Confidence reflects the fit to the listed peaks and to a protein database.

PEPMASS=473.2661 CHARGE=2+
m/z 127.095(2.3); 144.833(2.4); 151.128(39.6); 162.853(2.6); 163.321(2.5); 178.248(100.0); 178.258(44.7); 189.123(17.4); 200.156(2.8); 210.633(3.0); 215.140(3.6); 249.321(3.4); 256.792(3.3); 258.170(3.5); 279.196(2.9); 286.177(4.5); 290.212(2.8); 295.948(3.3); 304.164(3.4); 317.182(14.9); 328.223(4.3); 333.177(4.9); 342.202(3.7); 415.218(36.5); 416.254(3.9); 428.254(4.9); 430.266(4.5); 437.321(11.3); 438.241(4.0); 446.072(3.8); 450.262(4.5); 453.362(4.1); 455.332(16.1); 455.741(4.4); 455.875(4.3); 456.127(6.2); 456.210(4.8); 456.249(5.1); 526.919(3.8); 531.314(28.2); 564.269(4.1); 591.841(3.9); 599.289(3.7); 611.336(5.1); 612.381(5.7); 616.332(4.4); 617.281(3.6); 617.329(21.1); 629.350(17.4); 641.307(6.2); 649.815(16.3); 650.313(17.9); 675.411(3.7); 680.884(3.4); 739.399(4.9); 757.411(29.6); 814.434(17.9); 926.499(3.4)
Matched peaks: 189.123 y_2 | 317.182 y_3 | 430.266 y_4 | 531.314 y_5 | 215.140 b_2 | 286.177 b_3 | 415.218 b_4 | 629.350 b_6 | 757.411 b_7 | 814.434 b_8 | 611.336 b_6-18 | 739.399 b_7-18
Likeliest peptide: TLAETIQGL
Confidence: 99%
Close rivals: n/a
Modified residues: none
Elemental formula: C41H72N10O15
Calculated mass: 944.5179 Da
Backbone bonds with an ion: 7 of 8
Source protein: Importin-4 (IPO4, Q8TEX9)
Protein positions: 881-889
Protein's organism: Homo sapiens
Neutral mass: 944.518 Da
Order not shown by the fragments: T1-L2

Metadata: The sample analysed here came from Homo sapiens. The sample: strain: JY cell line. Proteolytic digestion was not part of the sample preparation. Tandem mass spectra were obtained by CID.